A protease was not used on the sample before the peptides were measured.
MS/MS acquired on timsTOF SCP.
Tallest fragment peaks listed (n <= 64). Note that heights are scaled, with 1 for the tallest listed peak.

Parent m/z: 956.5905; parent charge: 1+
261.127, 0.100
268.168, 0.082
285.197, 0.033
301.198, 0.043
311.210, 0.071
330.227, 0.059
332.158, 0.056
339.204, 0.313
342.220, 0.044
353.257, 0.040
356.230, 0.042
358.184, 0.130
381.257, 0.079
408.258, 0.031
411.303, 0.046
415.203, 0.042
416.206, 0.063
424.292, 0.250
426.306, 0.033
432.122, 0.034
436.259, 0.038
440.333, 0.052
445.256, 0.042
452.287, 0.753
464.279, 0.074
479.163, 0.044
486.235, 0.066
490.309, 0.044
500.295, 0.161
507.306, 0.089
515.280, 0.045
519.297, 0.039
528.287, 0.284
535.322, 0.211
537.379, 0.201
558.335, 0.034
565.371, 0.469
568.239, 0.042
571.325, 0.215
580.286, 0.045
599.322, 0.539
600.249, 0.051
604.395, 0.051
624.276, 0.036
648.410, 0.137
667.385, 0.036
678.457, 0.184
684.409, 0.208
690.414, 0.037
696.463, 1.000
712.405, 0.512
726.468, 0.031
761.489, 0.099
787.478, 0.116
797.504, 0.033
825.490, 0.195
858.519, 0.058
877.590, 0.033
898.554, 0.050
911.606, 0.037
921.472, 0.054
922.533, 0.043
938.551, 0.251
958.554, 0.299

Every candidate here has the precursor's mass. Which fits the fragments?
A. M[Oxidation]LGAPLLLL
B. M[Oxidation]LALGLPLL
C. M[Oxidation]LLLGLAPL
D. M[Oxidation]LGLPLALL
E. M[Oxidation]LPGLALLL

Choose E, M[Oxidation]LPGLALLL. For the b and y ions, the match counts are 6 for A, 6 for B, 3 for C, 5 for D and 8 for E.

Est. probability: 0.98
Matched peaks:
696.463,y7
452.287,internal PGLAL
599.322,b6
712.405,b7
565.371,internal PGLALL
339.204,internal PGLA
528.287,b5
571.325,a6
535.322,b6-64
684.409,a7
825.490,b8
500.295,a5
648.410,b7-64
358.184,b3
261.127,b2
761.489,b8-64
268.168,internal LPG
411.303,y4-18
415.203,b4
797.504,a8